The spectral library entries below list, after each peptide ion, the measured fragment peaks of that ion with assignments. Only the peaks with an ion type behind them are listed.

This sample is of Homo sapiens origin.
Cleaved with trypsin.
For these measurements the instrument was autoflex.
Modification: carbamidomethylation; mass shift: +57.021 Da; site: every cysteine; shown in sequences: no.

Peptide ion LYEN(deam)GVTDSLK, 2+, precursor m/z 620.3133
MZ: 249.16; abundance: 3444; annotation: a2+
MZ: 277.15; abundance: 1119; annotation: b2+
MZ: 462.25; abundance: 2336; annotation: y4+
MZ: 545.29; abundance: 804; annotation: y5-H2O+
MZ: 563.30; abundance: 2964; annotation: y5+
MZ: 662.37; abundance: 1676; annotation: y6+
MZ: 719.39; abundance: 1871; annotation: y7+
MZ: 816.42; abundance: 439; annotation: y8-H2O+
MZ: 834.42; abundance: 8681; annotation: y8+
MZ: 945.45; abundance: 1333; annotation: y9-H2O+
MZ: 963.46; abundance: 9999; annotation: y9+
MZ: 1126.53; abundance: 1701; annotation: y10+
Confidence: 0.99

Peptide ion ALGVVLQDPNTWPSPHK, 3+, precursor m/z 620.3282
MZ: 357.18; abundance: 1186; annotation: LQD internal
MZ: 381.22; abundance: 2483; annotation: y3+
MZ: 412.29; abundance: 1126; annotation: a5+
MZ: 440.28; abundance: 2252; annotation: b5+
MZ: 456.25; abundance: 1274; annotation: VLQD internal
MZ: 523.75; abundance: 1407; annotation: y9-NH3++
MZ: 565.31; abundance: 9999; annotation: y5+
MZ: 644.81; abundance: 1964; annotation: y11-H2O++
MZ: 645.29; abundance: 850; annotation: y11-NH3++
MZ: 710.35; abundance: 4255; annotation: y12++
MZ: 751.38; abundance: 2925; annotation: y6+
MZ: 759.89; abundance: 2605; annotation: y13++
MZ: 796.47; abundance: 922; annotation: b8+
MZ: 837.93; abundance: 740; annotation: y15++
MZ: 852.42; abundance: 1048; annotation: y7+
MZ: 966.48; abundance: 1473; annotation: y8+
MZ: 1063.53; abundance: 5029; annotation: y9+
MZ: 1090.59; abundance: 900; annotation: b11-H2O+
Confidence: 0.99